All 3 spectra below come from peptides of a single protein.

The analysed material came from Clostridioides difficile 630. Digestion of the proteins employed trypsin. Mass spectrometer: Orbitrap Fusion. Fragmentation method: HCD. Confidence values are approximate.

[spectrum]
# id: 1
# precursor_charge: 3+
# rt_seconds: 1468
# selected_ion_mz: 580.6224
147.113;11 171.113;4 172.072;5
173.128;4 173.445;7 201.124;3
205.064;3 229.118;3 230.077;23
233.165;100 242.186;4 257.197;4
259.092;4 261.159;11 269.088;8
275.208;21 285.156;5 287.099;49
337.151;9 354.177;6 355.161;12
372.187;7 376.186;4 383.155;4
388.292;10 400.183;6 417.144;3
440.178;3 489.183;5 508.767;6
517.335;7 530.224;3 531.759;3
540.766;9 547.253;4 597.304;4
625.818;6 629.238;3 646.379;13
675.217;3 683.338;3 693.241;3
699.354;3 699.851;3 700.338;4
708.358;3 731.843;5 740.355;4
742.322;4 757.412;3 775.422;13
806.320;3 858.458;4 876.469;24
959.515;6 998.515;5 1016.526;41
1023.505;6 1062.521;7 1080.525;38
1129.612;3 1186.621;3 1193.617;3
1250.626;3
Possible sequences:
1. FIDNGIGM(+15.99)TEEEIKK (confidence 0.99)
Ions assigned:
233.165 → a_2
287.099 → int. DNG
1016.526 → y_9-CH4SO
1080.525 → y_9
876.469 → y_7
230.077 → int. DN
275.208 → y_2
646.379 → y_5
775.422 → y_6
147.113 → y_1
261.159 → b_2
388.292 → y_3
540.766 → y_9++
1062.521 → y_9-H2O
517.335 → y_4
400.183 → int. IDNG
1023.505 → y_8
508.767 → y_9-CH4SO++
625.818 → y_11++
172.072 → int. NG
285.156 → int. NGI
731.843 → y_13-NH3++
489.183 → int. TEEE
547.253 → b_5
740.355 → y_13++
259.092 → int. EE
376.186 → b_3
858.458 → y_7-H2O
242.186 → int. IK
597.304 → y_10++
171.113 → int. GI
700.338 → b_7-NH3
257.197 → y_2-H2O
530.224 → b_5-NH3
757.412 → y_6-H2O
205.064 → int. GM(+15.99)
531.759 → y_9-H2O++
1129.612 → y_10-CH4SO
1250.626 → y_11
708.358 → y_13-CH4SO++
201.124 → int. ID-CO
229.118 → int. ID
1193.617 → y_10

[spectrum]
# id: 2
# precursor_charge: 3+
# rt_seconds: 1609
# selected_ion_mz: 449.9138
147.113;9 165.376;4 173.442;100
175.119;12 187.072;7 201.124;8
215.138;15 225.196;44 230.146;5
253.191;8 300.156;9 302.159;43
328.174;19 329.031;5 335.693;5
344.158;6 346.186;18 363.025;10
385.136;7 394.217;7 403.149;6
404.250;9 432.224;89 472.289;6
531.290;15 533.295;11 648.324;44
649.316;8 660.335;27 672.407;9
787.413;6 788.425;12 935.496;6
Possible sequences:
1. IEGLFKEAVGER (confidence 0.98)
Ions assigned:
660.335 → y_6
531.290 → y_5
215.138 → a_2
788.425 → y_7
175.119 → y_1
300.156 → b_3
935.496 → y_8
344.158 → y_3-NH3

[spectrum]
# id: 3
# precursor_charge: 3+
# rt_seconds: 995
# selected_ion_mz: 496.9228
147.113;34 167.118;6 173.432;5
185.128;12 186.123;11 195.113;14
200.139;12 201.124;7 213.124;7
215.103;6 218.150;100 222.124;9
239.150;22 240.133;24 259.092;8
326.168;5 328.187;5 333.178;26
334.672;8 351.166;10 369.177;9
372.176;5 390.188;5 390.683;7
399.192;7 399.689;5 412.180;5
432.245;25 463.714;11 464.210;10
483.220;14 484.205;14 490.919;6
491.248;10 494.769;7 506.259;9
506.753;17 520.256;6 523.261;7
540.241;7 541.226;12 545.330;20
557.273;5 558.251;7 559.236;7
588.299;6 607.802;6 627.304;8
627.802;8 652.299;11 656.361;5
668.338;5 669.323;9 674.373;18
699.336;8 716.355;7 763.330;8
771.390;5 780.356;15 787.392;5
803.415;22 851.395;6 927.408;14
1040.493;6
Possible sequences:
1. QKEDGKEEIVDAK (confidence 0.99)
Ions assigned:
218.150 → y_2
147.113 → y_1
333.178 → y_3
432.245 → y_4
240.133 → b_2-NH3
239.150 → b_2-H2O
803.415 → y_7
545.330 → y_5
674.373 → y_6
483.220 → b_4-H2O
484.205 → b_4-NH3
927.408 → b_8-NH3
200.139 → y_2-H2O
541.226 → b_5-NH3
186.123 → int. GK
463.714 → b_8-H2O++
491.248 → p-NH3+++
464.210 → b_8-NH3++
369.177 → b_3-NH3
669.323 → b_6-NH3
334.672 → b_6-H2O++
627.802 → b_11-NH3++
259.092 → int. EE
627.304 → b_11-H2O++
494.769 → y_9++
540.241 → b_5-H2O
201.124 → y_2-NH3
399.192 → b_7-H2O++
558.251 → b_5
607.802 → y_11-H2O++
1040.493 → b_9-NH3
520.256 → b_9-H2O++
215.103 → int. VD
490.919 → p-H2O+++
656.361 → y_6-H2O
399.689 → b_7-NH3++
668.338 → b_6-H2O
328.187 → int. IVD
372.176 → int. EEI

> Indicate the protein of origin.
Heat shock protein 90 (Heat shock protein HtpG)(High temperature protein G) (htpG, Q18D10).

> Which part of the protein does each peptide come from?
FIDNGIGMTEEEIKK (77-91), QKEDGKEEIVDAK (229-241), IEGLFKEAVGER (520-531).

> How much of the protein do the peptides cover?
6% of the sequence (40 out of 645 residues).